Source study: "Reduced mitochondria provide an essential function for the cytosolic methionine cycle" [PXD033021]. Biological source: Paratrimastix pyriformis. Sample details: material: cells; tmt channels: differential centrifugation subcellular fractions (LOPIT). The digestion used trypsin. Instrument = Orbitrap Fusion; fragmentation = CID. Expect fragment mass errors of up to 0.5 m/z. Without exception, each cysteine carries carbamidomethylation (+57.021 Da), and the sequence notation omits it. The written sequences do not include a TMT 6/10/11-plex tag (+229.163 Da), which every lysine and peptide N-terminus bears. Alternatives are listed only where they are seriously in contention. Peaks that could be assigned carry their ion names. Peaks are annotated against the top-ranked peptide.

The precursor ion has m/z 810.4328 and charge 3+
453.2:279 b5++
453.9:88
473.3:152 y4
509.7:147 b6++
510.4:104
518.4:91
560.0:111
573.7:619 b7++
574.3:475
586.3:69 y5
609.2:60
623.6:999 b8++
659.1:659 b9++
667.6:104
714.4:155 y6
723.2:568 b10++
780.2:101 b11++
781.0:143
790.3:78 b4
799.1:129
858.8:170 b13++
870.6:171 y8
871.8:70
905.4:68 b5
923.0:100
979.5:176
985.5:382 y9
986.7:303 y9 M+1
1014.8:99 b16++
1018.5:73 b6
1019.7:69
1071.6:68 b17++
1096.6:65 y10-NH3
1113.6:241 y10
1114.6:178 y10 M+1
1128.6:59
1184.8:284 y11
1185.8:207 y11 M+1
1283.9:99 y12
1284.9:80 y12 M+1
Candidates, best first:
* EFFHDLQVAQN[Deamidated]GVQIALNR [0.95]
Mods: deamidation on N11
Chemical formula: C106[13C]4H170N29[15N]O32
Calculated monoisotopic mass: 2428.2702 Da
Bonds covered: 13 of 18
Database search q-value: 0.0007
From protein: Epithelial splicing regulatory protein 2 (PAPYR_3049, A0ABQ8UNQ8)
Taxon: Paratrimastix pyriformis
Precursor neutral mass: 2428.277 Da
Residues whose order the peaks leave open: E1-H4, G12-V13, N18-R19